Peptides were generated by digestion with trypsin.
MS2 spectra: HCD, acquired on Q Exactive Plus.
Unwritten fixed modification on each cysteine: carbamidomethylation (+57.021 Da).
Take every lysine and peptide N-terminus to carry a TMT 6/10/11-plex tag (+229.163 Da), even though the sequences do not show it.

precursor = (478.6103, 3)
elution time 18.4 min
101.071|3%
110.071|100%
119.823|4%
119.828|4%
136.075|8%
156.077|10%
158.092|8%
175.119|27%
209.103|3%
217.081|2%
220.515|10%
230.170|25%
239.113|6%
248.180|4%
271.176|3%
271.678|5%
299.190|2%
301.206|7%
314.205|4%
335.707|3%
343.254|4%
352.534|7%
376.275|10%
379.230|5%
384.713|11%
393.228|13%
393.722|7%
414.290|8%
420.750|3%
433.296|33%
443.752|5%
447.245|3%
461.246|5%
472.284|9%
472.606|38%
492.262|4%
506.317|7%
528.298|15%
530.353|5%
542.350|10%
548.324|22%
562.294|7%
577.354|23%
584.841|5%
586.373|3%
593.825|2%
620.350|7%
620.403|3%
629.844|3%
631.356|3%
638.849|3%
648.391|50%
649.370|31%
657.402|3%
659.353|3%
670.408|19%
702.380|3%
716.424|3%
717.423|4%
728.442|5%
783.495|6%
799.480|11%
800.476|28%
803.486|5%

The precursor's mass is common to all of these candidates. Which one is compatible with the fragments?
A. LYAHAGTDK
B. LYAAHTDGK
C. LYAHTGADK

The answer is B.

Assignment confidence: high
Peak assignments:
  110.07 imm. H
  136.08 imm. Y
  209.10 int AH
  217.08 int TD
  230.17 tag ion
  239.11 int HT
  343.25 b1
  376.28 y1
  384.71 y5-H2O(2+)
  393.23 b5(2+)
  393.72 y5(2+)
  433.30 y2
  443.75 b6(2+)
  472.61 p-H2O(3+)
  492.26 b7-H2O(2+)
  506.32 b2
  548.32 y3
  577.35 b3
  631.36 y4-H2O
  648.39 b4
  649.37 y4